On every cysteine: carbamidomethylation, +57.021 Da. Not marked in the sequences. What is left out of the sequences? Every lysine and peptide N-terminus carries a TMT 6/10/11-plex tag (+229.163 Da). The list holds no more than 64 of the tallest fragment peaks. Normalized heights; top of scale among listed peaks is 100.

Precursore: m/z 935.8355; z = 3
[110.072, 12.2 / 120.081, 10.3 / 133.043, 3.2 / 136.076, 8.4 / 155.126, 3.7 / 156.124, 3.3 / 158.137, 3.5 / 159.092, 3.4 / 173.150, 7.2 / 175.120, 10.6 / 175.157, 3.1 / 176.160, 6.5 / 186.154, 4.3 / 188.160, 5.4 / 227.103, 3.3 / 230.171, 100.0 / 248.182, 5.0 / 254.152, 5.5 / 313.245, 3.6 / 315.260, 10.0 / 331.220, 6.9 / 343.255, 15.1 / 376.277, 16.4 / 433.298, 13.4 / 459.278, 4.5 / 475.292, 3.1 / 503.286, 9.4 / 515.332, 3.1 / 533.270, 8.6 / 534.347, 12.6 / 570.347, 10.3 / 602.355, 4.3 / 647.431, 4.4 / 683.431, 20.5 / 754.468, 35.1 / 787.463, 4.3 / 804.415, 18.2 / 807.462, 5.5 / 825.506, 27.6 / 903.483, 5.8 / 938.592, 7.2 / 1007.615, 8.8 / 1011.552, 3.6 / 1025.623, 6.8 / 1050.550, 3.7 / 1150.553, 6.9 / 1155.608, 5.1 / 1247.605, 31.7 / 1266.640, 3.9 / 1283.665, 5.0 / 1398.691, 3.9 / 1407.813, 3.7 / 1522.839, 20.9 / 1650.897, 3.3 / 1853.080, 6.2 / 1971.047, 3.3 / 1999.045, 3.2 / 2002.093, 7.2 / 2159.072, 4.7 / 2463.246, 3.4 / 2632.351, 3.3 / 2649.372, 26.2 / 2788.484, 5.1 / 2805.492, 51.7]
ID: LCVSDVFKDQGSGFCITGK, 99%
Modified residues: only the fixed ones
Formula: C115[13C]12H204N27[15N]3O36S2
Precursor mass error: +1.3 ppm
Bond coverage: 15 of 18
Protein match: HBS1-like protein (HBS1L, Q9Y450)
Organism: Homo sapiens
Neutral mass: 2804.485 Da
Residues whose order the peaks leave open: S4-D5, G11-S12, G13-F14
Matched peaks:
[110.072, 12.2 <?> / 120.081, 10.3 <imm(F)> / 133.043, 3.2 <imm(C(cam))> / 136.076, 8.4 <?> / 155.126, 3.7 <?> / 156.124, 3.3 <?> / 158.137, 3.5 <?> / 159.092, 3.4 <?> / 173.150, 7.2 <?> / 175.120, 10.6 <?> / 175.157, 3.1 <?> / 176.160, 6.5 <?> / 186.154, 4.3 <?> / 188.160, 5.4 <?> / 227.103, 3.3 <?> / 230.171, 100.0 <cleaved tag> / 248.182, 5.0 <?> / 254.152, 5.5 <?> / 313.245, 3.6 <?> / 315.260, 10.0 <a1> / 331.220, 6.9 <?> / 343.255, 15.1 <b1> / 376.277, 16.4 <y1> / 433.298, 13.4 <y2> / 459.278, 4.5 <?> / 475.292, 3.1 <a2> / 503.286, 9.4 <b2> / 515.332, 3.1 <?> / 533.270, 8.6 <?> / 534.347, 12.6 <y3> / 570.347, 10.3 <?> / 602.355, 4.3 <b3> / 647.431, 4.4 <y4> / 683.431, 20.5 <?> / 754.468, 35.1 <?> / 787.463, 4.3 <?> / 804.415, 18.2 <b5> / 807.462, 5.5 <y5> / 825.506, 27.6 <?> / 903.483, 5.8 <b6> / 938.592, 7.2 <?> / 1007.615, 8.8 <?> / 1011.552, 3.6 <y7> / 1025.623, 6.8 <?> / 1050.550, 3.7 <b7> / 1150.553, 6.9 <?> / 1155.608, 5.1 <y9> / 1247.605, 31.7 <?> / 1266.640, 3.9 <y10-NH3> / 1283.665, 5.0 <y10> / 1398.691, 3.9 <y11> / 1407.813, 3.7 <b8> / 1522.839, 20.9 <b9> / 1650.897, 3.3 <b10> / 1853.080, 6.2 <?> / 1971.047, 3.3 <a14> / 1999.045, 3.2 <b14> / 2002.093, 7.2 <y14> / 2159.072, 4.7 <b15> / 2463.246, 3.4 <y18> / 2632.351, 3.3 <?> / 2649.372, 26.2 <?> / 2788.484, 5.1 <?> / 2805.492, 51.7 <precursor>]

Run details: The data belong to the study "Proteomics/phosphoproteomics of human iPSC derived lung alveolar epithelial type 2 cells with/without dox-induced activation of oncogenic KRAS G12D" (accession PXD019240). Source organism: Homo sapiens. The protein sample was treated with trypsin for digestion. Instrument for these spectra: Q Exactive HF-X. Charge deconvolution was applied to those fragments whose charge was readable.